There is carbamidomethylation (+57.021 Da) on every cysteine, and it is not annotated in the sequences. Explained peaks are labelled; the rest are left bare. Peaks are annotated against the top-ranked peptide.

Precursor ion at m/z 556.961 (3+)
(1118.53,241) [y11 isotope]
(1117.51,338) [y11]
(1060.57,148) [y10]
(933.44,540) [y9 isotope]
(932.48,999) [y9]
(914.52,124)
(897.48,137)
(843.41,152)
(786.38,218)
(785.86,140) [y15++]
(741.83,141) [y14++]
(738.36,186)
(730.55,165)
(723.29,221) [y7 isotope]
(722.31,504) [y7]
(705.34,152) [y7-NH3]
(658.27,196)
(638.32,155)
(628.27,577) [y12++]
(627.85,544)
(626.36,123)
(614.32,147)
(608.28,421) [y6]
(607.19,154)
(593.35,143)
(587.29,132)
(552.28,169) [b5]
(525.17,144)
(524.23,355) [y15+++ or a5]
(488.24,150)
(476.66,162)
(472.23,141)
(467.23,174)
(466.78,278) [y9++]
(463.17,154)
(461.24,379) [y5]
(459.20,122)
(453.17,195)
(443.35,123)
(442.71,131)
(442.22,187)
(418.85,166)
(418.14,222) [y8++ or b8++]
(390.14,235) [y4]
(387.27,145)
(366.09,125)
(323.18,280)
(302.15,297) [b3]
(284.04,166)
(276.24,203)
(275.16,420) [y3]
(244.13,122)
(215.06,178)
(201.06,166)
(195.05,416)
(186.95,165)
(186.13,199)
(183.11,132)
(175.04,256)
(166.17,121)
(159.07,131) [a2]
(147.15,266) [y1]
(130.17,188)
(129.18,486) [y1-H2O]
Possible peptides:
  VSDIHGKPLNFADGAK, probability 0.99
Modifications: none
Monoisotopic mass: 1667.8631 Da
Matched intensity: 51%
Protein match: 3'(2'),5'-bisphosphate nucleotidase (Tery_1792, Q114M3)
Species: Trichodesmium erythraeum
Neutral mass: 1667.861 Da
Stretches of unproven order: P8-L9, G14-A15

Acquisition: organism=Trichodesmium erythraeum IMS101. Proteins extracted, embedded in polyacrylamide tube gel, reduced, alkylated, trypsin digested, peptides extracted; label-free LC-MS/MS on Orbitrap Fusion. Conditions of this sample: strain: IMS101. Digestion of the proteins employed trypsin. The instrument in this experiment was Orbitrap Fusion. The fragment scans are low resolution (about ±0.5 m/z).